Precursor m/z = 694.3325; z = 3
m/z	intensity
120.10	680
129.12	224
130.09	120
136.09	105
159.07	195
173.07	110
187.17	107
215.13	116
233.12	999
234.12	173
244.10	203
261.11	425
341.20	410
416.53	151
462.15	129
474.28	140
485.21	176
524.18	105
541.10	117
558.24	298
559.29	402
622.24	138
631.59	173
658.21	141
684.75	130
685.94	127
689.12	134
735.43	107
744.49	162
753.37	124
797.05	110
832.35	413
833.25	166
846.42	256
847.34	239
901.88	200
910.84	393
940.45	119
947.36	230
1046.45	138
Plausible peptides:
* FLEGEQDSEVDPLHGSPPK (near certain)
Elemental formula: C91H137N23O33 | Calculated monoisotopic mass: 2079.9749 Da | Precursor error: +0.4 ppm | Intensity explained: 71% | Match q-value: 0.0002 | Protein: Cell division control protein (cdc6, Q06K04) | Order not fixed by the main ion series: F1-L2, G4-E5, S8-E9, G15-S16, P18-K19
Explained peaks:
120.10	680	imm F
129.12	224	y(1)-H2O
130.09	120	unassigned
136.09	105	unassigned
159.07	195	unassigned
173.07	110	unassigned
187.17	107	unassigned
215.13	116	unassigned
233.12	999	a(2)
234.12	173	unassigned
244.10	203	y(2)
261.11	425	b(2)
341.20	410	y(3)
416.53	151	unassigned
462.15	129	unassigned
474.28	140	y(9)++
485.21	176	y(5)
524.18	105	y(10)++
541.10	117	unassigned
558.24	298	b(5)-H2O
559.29	402	unassigned
622.24	138	y(6)
631.59	173	y(12)++
658.21	141	unassigned
684.75	130	unassigned
685.94	127	unassigned
689.12	134	y(13)++
735.43	107	y(7)
744.49	162	y(14)-H2O++
753.37	124	y(14)++
797.05	110	unassigned
832.35	413	y(8)
833.25	166	y(8) M+1
846.42	256	y(16)++
847.34	239	unassigned
901.88	200	y(17)-H2O++
910.84	393	y(17)++
940.45	119	unassigned
947.36	230	y(9)
1046.45	138	y(10)

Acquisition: The study covers Drosophila melanogaster and Homo sapiens. The study identifies INTS13 germline variants in families with an oral-facial-digital ciliopathy and tests how they affect Integrator complex assembly. These runs are affinity pull-downs from nuclear extracts of S2 cells expressing tagged wild-type INTS13, the two patient-derived INTS13 variants, or INTS15, compared with control pull-downs, to identify co-purifying Integrator subunits. For digestion, trypsin was used. For these measurements the instrument was Orbitrap Fusion. The fragment scans are low resolution (about ±0.5 m/z).